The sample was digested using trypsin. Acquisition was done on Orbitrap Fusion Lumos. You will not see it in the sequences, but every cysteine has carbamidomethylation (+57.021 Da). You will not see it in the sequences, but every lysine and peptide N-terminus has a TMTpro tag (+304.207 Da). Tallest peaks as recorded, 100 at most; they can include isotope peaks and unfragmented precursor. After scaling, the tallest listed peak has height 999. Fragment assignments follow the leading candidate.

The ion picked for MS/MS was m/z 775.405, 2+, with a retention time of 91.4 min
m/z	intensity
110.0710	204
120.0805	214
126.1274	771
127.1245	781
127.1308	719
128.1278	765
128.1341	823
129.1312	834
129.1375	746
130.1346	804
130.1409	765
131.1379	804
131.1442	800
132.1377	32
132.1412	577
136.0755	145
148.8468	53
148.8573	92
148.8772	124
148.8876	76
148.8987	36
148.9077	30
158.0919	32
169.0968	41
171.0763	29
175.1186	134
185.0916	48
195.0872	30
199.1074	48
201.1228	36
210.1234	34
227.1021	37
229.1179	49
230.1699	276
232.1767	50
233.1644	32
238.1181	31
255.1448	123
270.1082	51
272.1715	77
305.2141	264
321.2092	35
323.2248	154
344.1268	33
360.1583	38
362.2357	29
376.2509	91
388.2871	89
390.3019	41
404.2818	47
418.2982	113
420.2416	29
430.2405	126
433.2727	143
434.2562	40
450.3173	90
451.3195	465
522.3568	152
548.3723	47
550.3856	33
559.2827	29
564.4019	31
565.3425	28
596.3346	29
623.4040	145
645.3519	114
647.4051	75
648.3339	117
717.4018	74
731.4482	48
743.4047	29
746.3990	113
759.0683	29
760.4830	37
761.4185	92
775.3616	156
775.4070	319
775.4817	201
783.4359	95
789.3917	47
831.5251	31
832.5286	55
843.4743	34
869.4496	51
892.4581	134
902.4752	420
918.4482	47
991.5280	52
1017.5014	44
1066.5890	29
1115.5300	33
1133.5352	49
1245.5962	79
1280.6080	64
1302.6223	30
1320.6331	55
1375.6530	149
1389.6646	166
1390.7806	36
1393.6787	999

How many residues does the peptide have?
The peptide is 11 residues long.

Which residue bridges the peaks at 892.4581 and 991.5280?
Observed difference: 99.0699. Matching residue: valine (V). Residue mass: 99.0684.

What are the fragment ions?
y1 +R = 175.1186 | y2 +P = 272.1715 | y4 +AS = 430.2405 | y5 +E = 559.2827 | y7 +MV = 789.3917 | y8 +L = 902.4752 | y9 +D = 1017.5014 | b3 +PMD = 648.3339 | b4 +L = 761.4185 | b5 +M = 892.4581 | b6 +V = 991.5280 | y1-NH3 = 158.0919 | y2-NH3 = 255.1448 | b4-H2O = 743.4047 | prec²⁺ = 775.4070 | tag ion = 305.2141 | reporter = 126.1274 | reporter = 127.1245 | reporter = 127.1308 | reporter = 128.1278 | reporter = 128.1341 | reporter = 129.1312 | reporter = 129.1375 | reporter = 130.1346 | reporter = 130.1409 | reporter = 131.1379 | reporter = 131.1442 | reporter = 132.1377 | reporter = 132.1412

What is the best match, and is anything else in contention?
PMDLMVEASPR
Assignment confidence: 99%

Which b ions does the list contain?
b3, b4, b5 and b6.

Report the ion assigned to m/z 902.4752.
The signal at m/z 902.4752 is annotated y8: the last 8 residues (LMVEASPR), charge 1+.